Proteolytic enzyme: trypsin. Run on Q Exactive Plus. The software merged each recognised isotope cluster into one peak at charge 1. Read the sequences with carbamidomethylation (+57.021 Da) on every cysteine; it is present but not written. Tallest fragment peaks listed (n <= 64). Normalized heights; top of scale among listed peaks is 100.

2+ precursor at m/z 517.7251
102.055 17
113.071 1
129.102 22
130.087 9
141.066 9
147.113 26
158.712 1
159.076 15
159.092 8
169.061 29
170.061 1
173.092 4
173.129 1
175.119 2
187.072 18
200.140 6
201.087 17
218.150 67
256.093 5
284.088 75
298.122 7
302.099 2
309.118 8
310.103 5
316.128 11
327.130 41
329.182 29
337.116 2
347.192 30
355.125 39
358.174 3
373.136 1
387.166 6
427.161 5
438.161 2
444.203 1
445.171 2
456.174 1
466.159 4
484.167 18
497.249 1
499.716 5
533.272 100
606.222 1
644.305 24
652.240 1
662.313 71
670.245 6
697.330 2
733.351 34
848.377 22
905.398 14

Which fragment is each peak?
102.055 a(1)+; 129.102 y(1)-H2O+; 130.087 y(1)-NH3+; 147.113 y(1)+; 159.076 a(2)+; 159.092 imm. W; 169.061 b(2)-H2O+; 173.092 internal AE-CO; 187.072 b(2)+; 200.140 y(2)-H2O+; 201.087 internal AE; 218.150 y(2)+; 284.088 b(3)-H2O+; 302.099 b(3)+; 316.128 internal EW; 329.182 y(3)-H2O+; 347.192 y(3)+; 355.125 b(4)-H2O+; 358.174 y(6)-H2O++; 373.136 b(4)+; 387.166 internal AEW; 427.161 internal EWE-H2O; 444.203 y(8)-H2O++; 445.171 internal EWE; 484.167 b(5)-H2O+; 533.272 y(4)+; 644.305 y(5)-H2O+; 662.313 y(5)+; 670.245 b(6)-H2O+; 733.351 y(6)+; 848.377 y(7)+; 905.398 y(8)+

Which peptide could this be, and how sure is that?
1) EGDAEWEAK (99%)

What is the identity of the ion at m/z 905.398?
m/z 905.398 is assigned as y(8)+, that is, the last 8 residues (GDAEWEAK), charge 1+.

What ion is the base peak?
The peak at m/z 533.272 is y(4)+: the last 4 residues (WEAK), charge 1+.